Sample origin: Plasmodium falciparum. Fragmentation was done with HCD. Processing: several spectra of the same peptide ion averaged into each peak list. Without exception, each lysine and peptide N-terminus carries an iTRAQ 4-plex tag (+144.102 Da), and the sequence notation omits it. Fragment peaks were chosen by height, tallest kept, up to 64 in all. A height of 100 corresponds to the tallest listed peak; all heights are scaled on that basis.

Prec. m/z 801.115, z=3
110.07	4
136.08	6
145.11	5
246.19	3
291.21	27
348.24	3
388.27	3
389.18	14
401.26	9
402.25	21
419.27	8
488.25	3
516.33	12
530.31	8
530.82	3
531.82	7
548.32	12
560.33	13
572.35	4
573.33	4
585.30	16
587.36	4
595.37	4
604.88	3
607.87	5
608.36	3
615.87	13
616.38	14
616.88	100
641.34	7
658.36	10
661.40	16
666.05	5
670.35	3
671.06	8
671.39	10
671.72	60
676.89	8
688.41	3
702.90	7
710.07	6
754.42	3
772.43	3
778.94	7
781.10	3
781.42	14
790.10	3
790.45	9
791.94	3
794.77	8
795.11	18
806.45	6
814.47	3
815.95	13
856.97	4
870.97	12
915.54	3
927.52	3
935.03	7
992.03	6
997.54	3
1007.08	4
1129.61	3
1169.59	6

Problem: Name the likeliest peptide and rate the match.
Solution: EDLRLPEGDLGKEIEQK
P(correct): 99%
Other candidates: none

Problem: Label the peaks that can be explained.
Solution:
  291.21 y1
  419.27 y2
  548.32 y3
  661.40 y4
  790.45 y5
  531.82 y6^2
  560.33 y7^2
  616.88 y8^2
  702.90 y10^2
  815.95 y12^2
  1007.08 y15^2
  671.72 y15^3
  710.07 y16^3
  389.18 b2
  658.36 b4
  997.54 b7
  1169.59 b9
  585.30 b9^2
  670.35 b11^2
  806.45 b12^2
  870.97 b13^2
  927.52 b14^2
  992.03 b15^2
  401.26 y2-H2O
  402.25 y2-NH3
  530.31 y3-H2O
  772.43 y5-H2O
  607.87 y8-H2O^2
  608.36 y8-NH3^2
  641.34 b4-NH3
  754.42 b5-NH3
  795.11 precursor-H2O^3
  572.35 int(LGKE)
  145.11 intact tag